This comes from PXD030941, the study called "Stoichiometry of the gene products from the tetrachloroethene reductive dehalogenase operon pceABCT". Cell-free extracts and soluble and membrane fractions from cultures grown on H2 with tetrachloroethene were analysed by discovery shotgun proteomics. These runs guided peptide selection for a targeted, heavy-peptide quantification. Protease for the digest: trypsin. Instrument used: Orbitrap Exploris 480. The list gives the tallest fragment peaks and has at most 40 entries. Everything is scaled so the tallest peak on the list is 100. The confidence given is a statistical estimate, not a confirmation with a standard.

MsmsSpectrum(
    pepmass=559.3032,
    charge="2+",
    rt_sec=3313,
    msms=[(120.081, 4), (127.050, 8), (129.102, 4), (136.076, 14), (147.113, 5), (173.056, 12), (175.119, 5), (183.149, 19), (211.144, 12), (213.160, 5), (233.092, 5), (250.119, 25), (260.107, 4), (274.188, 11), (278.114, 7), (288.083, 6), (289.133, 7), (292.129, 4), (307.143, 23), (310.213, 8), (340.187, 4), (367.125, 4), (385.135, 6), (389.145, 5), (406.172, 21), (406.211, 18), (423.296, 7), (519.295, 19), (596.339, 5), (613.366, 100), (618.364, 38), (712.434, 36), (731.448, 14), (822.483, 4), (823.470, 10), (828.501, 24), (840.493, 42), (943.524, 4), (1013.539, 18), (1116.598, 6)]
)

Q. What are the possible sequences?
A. NYQVPIEVR, 99%

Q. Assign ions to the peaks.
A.
175.119  y(1)
274.188  y(2)
613.366  y(5)
712.434  y(6)
840.493  y(7)
278.114  b(2)
406.172  b(3)
596.339  y(5)-NH3
822.483  y(7)-H2O
823.470  y(7)-NH3
389.145  b(3)-NH3
250.119  a(2)
183.149  int. PI-CO
211.144  int. PI
292.129  int. YQ
310.213  int. VPI
340.187  int. PIE
136.076  imm. Y